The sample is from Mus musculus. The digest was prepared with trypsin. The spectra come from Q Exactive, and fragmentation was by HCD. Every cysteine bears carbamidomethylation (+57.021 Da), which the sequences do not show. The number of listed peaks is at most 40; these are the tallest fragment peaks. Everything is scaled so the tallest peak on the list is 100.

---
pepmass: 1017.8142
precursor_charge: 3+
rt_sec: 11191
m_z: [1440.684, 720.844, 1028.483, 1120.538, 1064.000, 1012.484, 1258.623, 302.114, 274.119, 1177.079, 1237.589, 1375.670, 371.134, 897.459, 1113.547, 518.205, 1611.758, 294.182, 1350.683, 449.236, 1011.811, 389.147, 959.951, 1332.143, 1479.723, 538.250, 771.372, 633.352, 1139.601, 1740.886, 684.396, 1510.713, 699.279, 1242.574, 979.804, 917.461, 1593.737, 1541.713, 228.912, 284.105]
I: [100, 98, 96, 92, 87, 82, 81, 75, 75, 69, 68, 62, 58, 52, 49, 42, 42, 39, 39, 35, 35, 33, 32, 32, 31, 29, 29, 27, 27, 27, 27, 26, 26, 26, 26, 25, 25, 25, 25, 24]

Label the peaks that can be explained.
633.352: y5, 897.459: y7, 449.236: y7++, 1012.484: y8, 1113.547: y9, 1242.574: y10, 1440.684: y12, 720.844: y12++, 1541.713: y13, 771.372: y13++, 959.951: y16++, 1028.483: y17++, 1064.000: y18++, 1120.538: y19++, 1177.079: y20++, 1258.623: y21++, 1332.143: y22++, 1375.670: y23++, 302.114: b2, 389.147: b3, 699.279: b5, 1510.713: b12, 1611.758: b13, 284.105: b2-H2O, 371.134: b3-H2O, 518.205: b4-H2O, 1593.737: b13-H2O, 274.119: a2, 1011.811: precursor-H2O+++

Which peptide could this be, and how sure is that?
DWSFYILAHTEFTPTETDTYACRVK
Estimated confidence: secure, 99%
Probable second peptide in the scan: LKLEAELGNMQGLVEDFK [z=2] - 294.182: y2, 538.250: y4, 684.396: b6, 1237.589: y11, 1350.683: y12, 1479.723: y13, 1740.886: b16